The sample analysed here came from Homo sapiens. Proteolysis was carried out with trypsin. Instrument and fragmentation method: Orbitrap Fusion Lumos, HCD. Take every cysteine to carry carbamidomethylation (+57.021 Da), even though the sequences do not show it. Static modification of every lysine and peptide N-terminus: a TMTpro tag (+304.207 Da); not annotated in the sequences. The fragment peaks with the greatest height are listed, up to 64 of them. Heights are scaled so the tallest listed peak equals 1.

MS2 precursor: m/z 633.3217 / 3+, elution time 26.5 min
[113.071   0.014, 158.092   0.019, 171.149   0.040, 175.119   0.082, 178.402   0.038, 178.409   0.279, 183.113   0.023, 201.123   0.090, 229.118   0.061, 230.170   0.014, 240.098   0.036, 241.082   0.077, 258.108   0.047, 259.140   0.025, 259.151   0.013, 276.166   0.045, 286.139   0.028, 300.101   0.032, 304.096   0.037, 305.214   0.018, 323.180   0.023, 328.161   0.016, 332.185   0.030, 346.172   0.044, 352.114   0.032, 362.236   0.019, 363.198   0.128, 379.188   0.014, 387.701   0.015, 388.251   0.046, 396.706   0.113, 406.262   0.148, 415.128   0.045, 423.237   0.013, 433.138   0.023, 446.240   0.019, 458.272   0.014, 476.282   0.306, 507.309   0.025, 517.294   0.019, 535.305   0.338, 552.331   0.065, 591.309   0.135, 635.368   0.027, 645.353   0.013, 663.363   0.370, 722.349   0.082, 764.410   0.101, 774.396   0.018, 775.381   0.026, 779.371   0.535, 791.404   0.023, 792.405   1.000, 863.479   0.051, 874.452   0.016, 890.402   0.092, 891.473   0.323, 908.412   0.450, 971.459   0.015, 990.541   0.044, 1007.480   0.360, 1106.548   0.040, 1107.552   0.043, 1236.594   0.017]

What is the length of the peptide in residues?
Its length is 14 residues.

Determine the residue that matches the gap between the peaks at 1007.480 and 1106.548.
The residue matching the gap of 99.068 is valine (V), residue mass 99.068.

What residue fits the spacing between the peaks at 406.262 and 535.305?
Here the gap is 129.043, a match for glutamate (E) with its residue mass of 129.043.

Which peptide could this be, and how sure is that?
TEQEVVEGMDISTR
Reliability: very high, 99%

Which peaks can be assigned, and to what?
175.12 (y1), 276.17 (y2), 363.20 (y3), 476.28 (y4), 591.31 (y5), 722.35 (y6), 779.37 (y7), 908.41 (y8), 1007.48 (y9), 1106.55 (y10), 406.26 (b1), 535.31 (b2), 663.36 (b3), 792.41 (b4), 891.47 (b5), 990.54 (b6), 158.09 (y1-NH3), 259.14 (y2-NH3), 346.17 (y3-NH3), 458.27 (y4-H2O), 890.40 (y8-H2O), 517.29 (b2-H2O), 645.35 (b3-H2O), 774.40 (b4-H2O), 775.38 (b4-NH3), 874.45 (b5-NH3), 507.31 (a2), 635.37 (a3), 764.41 (a4), 863.48 (a5), 183.11 (internal-IS-H2O), 201.12 (internal-IS), 229.12 (internal-EV), 240.10 (internal-EQ-H2O), 258.11 (internal-EQ), 286.14 (internal-VEG), 304.10 (internal-GMD), 433.14 (internal-EGMD), 305.21 (tag ion), 1107.55 (y10 M+1)

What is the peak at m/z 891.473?
m/z 891.473 is assigned as b5, that is, the first 5 residues (TEQEV), charge 1+.

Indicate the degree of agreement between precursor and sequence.
theoretical_mz=633.3214; error=+0.5 ppm.